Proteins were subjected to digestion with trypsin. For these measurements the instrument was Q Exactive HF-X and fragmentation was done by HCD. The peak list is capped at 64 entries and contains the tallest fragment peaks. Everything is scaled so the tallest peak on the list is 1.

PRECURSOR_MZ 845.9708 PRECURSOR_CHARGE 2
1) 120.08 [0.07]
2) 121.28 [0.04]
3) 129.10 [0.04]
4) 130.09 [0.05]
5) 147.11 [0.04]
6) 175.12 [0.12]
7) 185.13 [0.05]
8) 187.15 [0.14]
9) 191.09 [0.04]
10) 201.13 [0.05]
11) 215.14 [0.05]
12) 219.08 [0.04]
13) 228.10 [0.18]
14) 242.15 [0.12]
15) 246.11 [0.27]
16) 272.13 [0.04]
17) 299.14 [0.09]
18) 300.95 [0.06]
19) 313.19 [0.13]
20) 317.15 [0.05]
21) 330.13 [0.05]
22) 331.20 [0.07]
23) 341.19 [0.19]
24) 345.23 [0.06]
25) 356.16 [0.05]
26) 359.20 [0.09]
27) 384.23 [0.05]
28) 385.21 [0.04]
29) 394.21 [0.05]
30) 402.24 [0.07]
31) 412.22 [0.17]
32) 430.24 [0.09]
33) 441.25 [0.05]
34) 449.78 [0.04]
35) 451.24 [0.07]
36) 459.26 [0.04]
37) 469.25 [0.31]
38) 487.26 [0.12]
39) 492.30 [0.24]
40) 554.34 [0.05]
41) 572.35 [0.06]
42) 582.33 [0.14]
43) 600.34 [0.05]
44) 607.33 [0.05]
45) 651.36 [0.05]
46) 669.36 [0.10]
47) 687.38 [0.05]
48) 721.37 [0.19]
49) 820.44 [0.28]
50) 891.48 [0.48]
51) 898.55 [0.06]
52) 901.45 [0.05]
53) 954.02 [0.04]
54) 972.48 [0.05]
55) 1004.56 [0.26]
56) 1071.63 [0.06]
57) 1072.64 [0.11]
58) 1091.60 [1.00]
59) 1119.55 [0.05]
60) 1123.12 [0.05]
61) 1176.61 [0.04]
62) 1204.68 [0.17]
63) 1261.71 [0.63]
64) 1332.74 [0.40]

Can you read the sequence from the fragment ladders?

The precursor m/z of 845.9708 at charge 2+ translates to a neutral mass of 1689.927 Da.

y ladder, read from the C-terminal end, beginning with water plus a proton (19.018):
y1 175.12: +156.10 = R
y3 345.23: +170.11 = possibly A + V, or G + L/I (order not shown)
y4 492.30: +147.07 = F
y5 607.33: +115.03 = D
y6 721.37: +114.04 = N
y7 820.44: +99.07 = V
y8 891.48: +71.04 = A
y9 1004.56: +113.08 = L/I
y10 1091.60: +87.04 = S
y11 1204.68: +113.08 = L/I
y12 1261.71: +57.03 = G
y13 1332.74: +71.03 = A
Delta (MH+ - last y): 358.19 = a stretch of undetermined residues

b series, read from the N-terminus, beginning at a proton (1.007):
b? 246.11: +245.10 = possibly M + N (order not shown)
b? 359.20: +113.09 = L/I
b? 430.24: +71.04 = A
b? 487.26: +57.02 = G
b? 600.34: +113.08 = L/I

These steps get as far as (245.10 Da)LAGLSLAVNDF(170.11 Da)R, leaving the gaps open. I and L are not distinguished.

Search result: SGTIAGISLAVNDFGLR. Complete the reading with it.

SGT weighs 245.101, for the gap of 245.10.
GL weighs 170.106, for the gap of 170.11.
The peptide's calculated mass is 1689.905 Da.

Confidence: 99%
Identified fragments: 175.12: y1, 345.23: y3, 492.30: y4, 607.33: y5, 721.37: y6, 820.44: y7, 891.48: y8, 1004.56: y9, 1091.60: y10, 1204.68: y11, 1261.71: y12, 1332.74: y13, 246.11: b3, 359.20: b4, 430.24: b5, 487.26: b6, 600.34: b7, 228.10: b3-H2O, 341.19: b4-H2O, 412.22: b5-H2O, 469.25: b6-H2O, 582.33: b7-H2O, 669.36: b8-H2O, 331.20: a4, 402.24: a5, 459.26: a6, 572.35: a7, 185.13: int IA, 187.15: int TI-CO, 201.13: int IS, 215.14: int TI, 242.15: int IAG, 120.08: F immonium